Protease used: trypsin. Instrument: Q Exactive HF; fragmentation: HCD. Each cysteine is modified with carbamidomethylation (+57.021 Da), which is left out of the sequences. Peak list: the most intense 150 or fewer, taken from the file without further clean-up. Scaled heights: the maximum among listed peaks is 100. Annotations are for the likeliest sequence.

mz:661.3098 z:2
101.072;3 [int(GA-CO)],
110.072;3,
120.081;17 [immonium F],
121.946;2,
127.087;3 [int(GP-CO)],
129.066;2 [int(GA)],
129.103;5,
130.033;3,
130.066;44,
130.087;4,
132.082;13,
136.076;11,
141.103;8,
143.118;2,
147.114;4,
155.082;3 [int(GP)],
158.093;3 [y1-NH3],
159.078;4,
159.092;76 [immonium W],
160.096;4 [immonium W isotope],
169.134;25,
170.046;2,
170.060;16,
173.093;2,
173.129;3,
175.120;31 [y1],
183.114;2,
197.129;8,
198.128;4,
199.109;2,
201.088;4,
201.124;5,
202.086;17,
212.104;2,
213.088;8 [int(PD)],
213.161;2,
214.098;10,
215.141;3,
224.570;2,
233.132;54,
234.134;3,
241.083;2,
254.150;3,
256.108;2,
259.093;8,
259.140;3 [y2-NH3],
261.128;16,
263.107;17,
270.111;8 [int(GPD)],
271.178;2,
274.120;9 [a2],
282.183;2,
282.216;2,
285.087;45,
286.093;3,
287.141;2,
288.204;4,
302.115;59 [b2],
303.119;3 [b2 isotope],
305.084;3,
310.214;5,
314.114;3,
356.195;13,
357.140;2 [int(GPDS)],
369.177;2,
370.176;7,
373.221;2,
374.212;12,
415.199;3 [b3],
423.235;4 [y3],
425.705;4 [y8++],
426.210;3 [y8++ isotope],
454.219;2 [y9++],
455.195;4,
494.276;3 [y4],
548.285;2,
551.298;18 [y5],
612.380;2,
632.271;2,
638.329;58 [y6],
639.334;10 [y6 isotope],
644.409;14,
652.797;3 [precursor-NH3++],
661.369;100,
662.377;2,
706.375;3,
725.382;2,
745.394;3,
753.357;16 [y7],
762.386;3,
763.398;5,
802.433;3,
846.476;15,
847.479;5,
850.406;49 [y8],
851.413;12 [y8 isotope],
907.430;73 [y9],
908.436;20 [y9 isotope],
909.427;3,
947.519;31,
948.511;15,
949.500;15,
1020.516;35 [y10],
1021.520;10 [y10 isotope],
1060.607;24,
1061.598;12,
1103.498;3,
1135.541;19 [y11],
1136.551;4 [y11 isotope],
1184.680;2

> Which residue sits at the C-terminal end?
Arginine, i.e. R.

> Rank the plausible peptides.
WDLGPDSGAFTR
How sure: 0.90
Probably co-isolated: M[Oxidation]ILTSDAATILR [z=2] - 261.128 [b2]; 288.204 [y2]; 374.212 [b3]; 644.409 [y6]; 846.476 [y8]; 947.519 [y9]; 1060.607 [y10]